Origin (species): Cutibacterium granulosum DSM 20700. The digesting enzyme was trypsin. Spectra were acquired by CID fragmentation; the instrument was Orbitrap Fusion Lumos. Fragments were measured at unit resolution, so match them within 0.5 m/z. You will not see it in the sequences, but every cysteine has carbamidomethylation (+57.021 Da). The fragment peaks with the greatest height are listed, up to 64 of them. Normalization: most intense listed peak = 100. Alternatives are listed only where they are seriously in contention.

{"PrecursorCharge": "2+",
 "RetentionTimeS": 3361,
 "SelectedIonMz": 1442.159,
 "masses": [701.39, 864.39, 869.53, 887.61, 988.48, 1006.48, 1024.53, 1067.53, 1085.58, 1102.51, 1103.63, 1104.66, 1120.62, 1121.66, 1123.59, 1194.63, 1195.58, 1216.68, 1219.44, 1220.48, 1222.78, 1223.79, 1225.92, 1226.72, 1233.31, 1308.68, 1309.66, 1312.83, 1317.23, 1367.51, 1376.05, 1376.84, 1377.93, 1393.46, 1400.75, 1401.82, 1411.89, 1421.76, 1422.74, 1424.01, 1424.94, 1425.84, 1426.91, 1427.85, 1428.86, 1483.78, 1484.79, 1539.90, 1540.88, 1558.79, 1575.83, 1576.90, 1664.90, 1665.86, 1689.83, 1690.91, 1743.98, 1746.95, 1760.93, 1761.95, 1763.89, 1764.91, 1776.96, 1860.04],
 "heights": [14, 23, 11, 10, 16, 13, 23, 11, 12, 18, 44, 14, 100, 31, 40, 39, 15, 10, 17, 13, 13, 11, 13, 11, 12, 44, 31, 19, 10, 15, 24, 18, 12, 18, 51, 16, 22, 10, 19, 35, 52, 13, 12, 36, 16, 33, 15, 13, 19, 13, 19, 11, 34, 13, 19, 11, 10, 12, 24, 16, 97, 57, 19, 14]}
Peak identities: y_10 (1120.62); y_15 (1575.83); y_16 +N (1689.83); y_17 +A (1760.93); y_18 +V (1860.04); b_6 (701.39); b_7 +Y (864.39); b_8 +C (1024.53); b_9 +V (1123.59); b_10 +A (1194.63); b_11 +N (1308.68); b_15 (1664.90); b_16 +V (1763.89); y_8-NH3 (869.53); y_10-NH3 (1103.63); y_15-NH3 (1558.79); b_8-H2O (1006.48); b_12-H2O (1421.76); b_12-NH3 (1422.74); b_16-NH3 (1746.95); y_10-NH3 M+1 (1104.66); y_10 M+1 (1121.66); b_10 M+1 (1195.58); b_11 M+1 (1309.66); y_15 M+1 (1576.90); b_15 M+1 (1665.86); y_16 M+1 (1690.91); y_17 M+1 (1761.95); b_16 M+1 (1764.91)
First choice: VHDSVYYCVANMPGAVPHTSTYSLTN
Chance of being right: 90%
PTMs: only the fixed ones
Molecular formula: C126H187N33O41S2
Theoretical neutral mass: 2882.3004 Da
Bonds covered: 8 of 25
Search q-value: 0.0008
Protein: Alanine dehydrogenase (H641_02918, U1F0M3)
Protein positions: 290-315
Protein's organism: Cutibacterium granulosum
Cleavage: one end was not made by the enzyme
Order not fixed by the main ion series: V1-Y6, M12-A15, P17-N26